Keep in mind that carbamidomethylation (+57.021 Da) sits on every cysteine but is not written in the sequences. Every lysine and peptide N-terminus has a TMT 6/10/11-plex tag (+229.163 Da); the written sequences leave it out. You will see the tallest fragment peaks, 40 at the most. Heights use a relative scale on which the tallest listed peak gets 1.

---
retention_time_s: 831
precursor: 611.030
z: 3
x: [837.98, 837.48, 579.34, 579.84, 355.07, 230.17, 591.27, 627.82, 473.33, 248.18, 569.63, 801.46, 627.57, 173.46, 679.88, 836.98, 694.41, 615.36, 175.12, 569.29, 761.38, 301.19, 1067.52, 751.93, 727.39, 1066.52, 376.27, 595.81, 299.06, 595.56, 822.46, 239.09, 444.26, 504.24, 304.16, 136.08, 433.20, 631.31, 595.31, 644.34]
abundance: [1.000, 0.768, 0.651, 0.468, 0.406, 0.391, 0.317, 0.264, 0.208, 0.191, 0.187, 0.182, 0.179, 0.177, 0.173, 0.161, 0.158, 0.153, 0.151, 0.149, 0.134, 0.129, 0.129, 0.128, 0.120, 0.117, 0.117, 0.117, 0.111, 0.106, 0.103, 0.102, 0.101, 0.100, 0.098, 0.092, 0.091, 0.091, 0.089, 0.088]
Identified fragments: [(376.27, "y1"), (473.33, "y2"), (694.41, "y8^2+"), (751.93, "y9^2+"), (444.26, "b2"), (644.34, "b4"), (615.36, "b7^2+"), (679.88, "b8^2+"), (230.17, "cleaved tag")]
Assignment: VDEAKVEEPK 90%
Chemical formula: C73[13C]12H142N15[15N]3O25
Monoisotopic mass: 1830.0707 Da
Intensity explained: 18%
Backbone bonds with an ion: 6 of 9
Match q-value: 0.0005
Species: Chaetomium thermophilum
Neutral mass: 1830.068 Da
Order not shown by the fragments: E3-A4, K5-E7

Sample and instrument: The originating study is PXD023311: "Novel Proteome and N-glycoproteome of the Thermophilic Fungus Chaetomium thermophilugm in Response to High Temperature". The sample analysed here came from Thermochaetoides thermophila. The sample: strain: CGMCC 3.17990; material: mycelium; medium: CCM medium; time: 3 days growth; temperature: 30, 50 and 55 °C mixed in one TMT set; fraction: 5. Enzyme used for proteolysis: trypsin. Data were collected with HCD fragmentation on Q Exactive Plus.